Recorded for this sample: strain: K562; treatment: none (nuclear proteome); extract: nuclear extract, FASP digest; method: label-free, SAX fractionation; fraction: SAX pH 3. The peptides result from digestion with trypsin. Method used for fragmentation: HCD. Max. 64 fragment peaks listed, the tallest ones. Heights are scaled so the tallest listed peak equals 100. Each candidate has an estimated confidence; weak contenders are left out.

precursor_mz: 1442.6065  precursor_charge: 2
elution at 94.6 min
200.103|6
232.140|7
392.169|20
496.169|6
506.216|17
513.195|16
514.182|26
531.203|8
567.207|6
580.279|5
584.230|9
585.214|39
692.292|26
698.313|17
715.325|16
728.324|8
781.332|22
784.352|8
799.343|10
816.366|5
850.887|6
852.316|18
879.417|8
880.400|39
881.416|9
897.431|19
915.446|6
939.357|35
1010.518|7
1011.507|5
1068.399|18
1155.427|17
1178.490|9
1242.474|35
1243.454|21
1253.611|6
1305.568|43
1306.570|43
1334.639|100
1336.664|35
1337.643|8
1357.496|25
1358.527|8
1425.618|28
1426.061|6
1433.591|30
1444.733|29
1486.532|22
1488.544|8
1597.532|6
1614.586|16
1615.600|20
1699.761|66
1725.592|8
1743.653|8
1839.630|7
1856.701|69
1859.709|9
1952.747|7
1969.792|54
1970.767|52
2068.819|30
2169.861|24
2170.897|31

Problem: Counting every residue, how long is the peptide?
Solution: It contains 25 residues.

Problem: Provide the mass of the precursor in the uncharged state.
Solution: The neutral mass is 2883.198 Da, from (m/z − 1.00728) × 2.

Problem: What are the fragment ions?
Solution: 232.140 [y2 +GR]; 392.169 [y3 +C(cam)]; 506.216 [y4 +N]; 692.292 [y5 +W]; 852.316 [y6 +C(cam)]; 939.357 [y7 +S]; 1068.399 [y8 +E]; 1155.427 [y9 +S]; 1242.474 [y10 +S]; 1357.496 [y11 +D]; 1486.532 [y12 +E]; 1614.586 [y13 +Q]; 1856.701 [y15 +NQ]; 1969.792 [y16 +I]; 2068.819 [y17 +V]; 2169.861 [y18 +T]; 200.103 [b2 +QA]; 531.203 [b5 +SED]; 715.325 [b7 +AL]; 816.366 [b8 +T]; 915.446 [b9 +V]; 1725.592 [y14-NH3]; 1839.630 [y15-NH3]; 1952.747 [y16-NH3]; 513.195 [b5-H2O]; 514.182 [b5-NH3]; 584.230 [b6-H2O]; 585.214 [b6-NH3]; 698.313 [b7-NH3]; 799.343 [b8-NH3]; 897.431 [b9-H2O]; 1010.518 [b10-H2O]; 1011.507 [b10-NH3]; 1253.611 [b12-NH3]; 1433.591 [prec-H2O 2+]; 1615.600 [y13 M+1]

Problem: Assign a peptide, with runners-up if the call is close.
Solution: QASEDALTVINQQEDSSESC(cam)WNC(cam)GR
Est. probability: 99%

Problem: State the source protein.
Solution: Protein CBFA2T3 (CBFA2T3, O75081), residues 537 to 561.

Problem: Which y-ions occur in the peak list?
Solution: y2, y3, y4, y5, y6, y7, y8, y9, y10, y11, y12, y13, y15, y16, y17 and y18.